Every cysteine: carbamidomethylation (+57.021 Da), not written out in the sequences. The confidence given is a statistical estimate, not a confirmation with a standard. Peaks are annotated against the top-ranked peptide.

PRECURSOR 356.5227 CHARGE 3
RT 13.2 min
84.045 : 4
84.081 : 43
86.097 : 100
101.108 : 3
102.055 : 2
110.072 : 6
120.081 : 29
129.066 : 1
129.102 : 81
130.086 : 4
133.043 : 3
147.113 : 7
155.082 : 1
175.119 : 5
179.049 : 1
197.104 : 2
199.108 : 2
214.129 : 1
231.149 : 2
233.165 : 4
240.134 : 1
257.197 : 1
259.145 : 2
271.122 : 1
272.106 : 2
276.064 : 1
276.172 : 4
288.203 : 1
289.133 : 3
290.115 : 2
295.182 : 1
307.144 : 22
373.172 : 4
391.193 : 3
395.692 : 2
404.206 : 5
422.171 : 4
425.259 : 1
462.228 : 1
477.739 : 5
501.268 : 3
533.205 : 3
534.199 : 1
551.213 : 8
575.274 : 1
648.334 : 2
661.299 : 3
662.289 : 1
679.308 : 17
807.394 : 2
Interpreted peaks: 147.113 y1; 307.144 y2; 422.171 y3; 551.213 y4; 679.308 y5; 404.206 y6^2+; 477.739 y7^2+; 129.102 y1-H2O; 130.086 y1-NH3; 289.133 y2-H2O; 290.115 y2-NH3; 533.205 y4-H2O; 661.299 y5-H2O; 395.692 y6-NH3^2+; 233.165 a2; 257.197 int KK; 276.064 int DC; 276.172 int FK; 373.172 int KED; 501.268 int KKED; 84.045 Imm-E-H2O; 84.081 Imm-K-NH3; 86.097 Imm-L/I; 101.108 Imm-K; 102.055 Imm-E; 120.081 Imm-F; 133.043 Imm-C(cam)
Sequences that fit:
#1 IFKKEDCK, very high
Modified residues: only the fixed ones
Molecular formula: C47H78N12O14S
Precursor mass error: -1.7 ppm
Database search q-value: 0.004
Source protein: Beta-microseminoprotein (MSMB, P08118)
Protein positions: 87-94
Protein's organism: Homo sapiens

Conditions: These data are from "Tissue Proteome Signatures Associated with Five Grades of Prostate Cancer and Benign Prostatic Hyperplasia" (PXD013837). The sample is from Homo sapiens. Recorded for this sample: material: prostate tissue; clinical group: benign prostatic hyperplasia. Proteolysis was carried out with trypsin. The spectra come from Q Exactive, and fragmentation was by HCD.